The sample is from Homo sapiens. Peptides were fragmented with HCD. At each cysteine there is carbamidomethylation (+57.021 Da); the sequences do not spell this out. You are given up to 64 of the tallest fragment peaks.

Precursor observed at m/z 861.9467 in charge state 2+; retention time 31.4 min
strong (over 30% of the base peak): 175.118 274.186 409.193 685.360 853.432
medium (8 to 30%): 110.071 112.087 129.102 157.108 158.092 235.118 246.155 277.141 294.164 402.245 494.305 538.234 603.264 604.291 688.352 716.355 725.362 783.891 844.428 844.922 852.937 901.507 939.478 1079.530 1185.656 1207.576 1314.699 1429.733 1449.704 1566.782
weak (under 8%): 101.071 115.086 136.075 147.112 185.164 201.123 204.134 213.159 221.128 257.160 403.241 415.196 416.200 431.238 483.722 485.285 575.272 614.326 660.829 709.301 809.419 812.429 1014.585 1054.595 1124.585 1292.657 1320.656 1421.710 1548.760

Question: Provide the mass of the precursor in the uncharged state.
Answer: 1721.879 Da; that is (m/z − 1.00728) times 2.

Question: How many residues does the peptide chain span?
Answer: 15 residues in total.

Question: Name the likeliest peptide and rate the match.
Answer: {"RHDEGNLGSLQLEVR": "confident, 99%"}

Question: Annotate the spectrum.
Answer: 101.071 = immonium Q | 110.071 = immonium H | 112.087 = immonium R-NH3 | 157.108 = y1-H2O | 158.092 = y1-NH3 | 175.118 = y1 | 201.123 = int. SL | 257.160 = y2-NH3 | 274.186 = y2 | 277.141 = b2-NH3 | 294.164 = b2 | 409.193 = b3 | 483.722 = b9^2+ | 538.234 = b4 | 604.291 = b11^2+ | 660.829 = b12^2+ | 709.301 = b6 | 716.355 = b13-H2O^2+ | 725.362 = b13^2+ | 783.891 = y14^2+ | 852.937 = p-H2O^2+ | 853.432 = p-NH3^2+ | 901.507 = y8 | 1014.585 = y9 | 1079.530 = b10 | 1185.656 = y11 | 1207.576 = b11 | 1314.699 = y12 | 1320.656 = b12 | 1421.710 = a13 | 1429.733 = y13 | 1449.704 = b13 | 1548.760 = b14 | 1566.782 = y14

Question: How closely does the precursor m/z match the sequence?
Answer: The mass error is -1.2 ppm, as the calculated m/z is 861.9477.